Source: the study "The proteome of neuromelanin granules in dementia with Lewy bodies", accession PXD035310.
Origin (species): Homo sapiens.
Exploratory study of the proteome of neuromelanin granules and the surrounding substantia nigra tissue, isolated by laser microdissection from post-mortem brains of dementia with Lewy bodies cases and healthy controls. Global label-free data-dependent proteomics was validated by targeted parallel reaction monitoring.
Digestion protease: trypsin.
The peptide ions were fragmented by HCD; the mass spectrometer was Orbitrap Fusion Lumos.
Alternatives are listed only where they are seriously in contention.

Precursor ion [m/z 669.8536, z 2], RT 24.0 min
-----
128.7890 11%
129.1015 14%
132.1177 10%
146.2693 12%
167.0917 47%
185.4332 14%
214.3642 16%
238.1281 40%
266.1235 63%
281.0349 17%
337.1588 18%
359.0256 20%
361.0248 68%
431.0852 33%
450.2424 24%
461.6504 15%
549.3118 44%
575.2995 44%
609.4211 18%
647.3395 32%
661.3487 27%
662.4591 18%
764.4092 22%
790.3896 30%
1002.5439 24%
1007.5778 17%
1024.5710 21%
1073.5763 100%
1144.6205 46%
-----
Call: H(cam)AALVSQPETTK
ID confidence: 0.65
Other candidates: (cam)-HAALVSQPETTK (confidence 0.20)
The doubt is over which residue is modified.
Source protein: Microtubule-associated protein 2 (MAP2, P11137); Protein's organism: Homo sapiens
Explained peaks (top candidate):
y1-H2O 129.1015
a1 167.0917
a2 238.1281
b2 266.1235
b3 337.1588
b4 450.2424
b5 549.3118
y5 575.2995
b7 764.4092
y7 790.3896
y9 1002.5439
y10 1073.5763
y11 1144.6205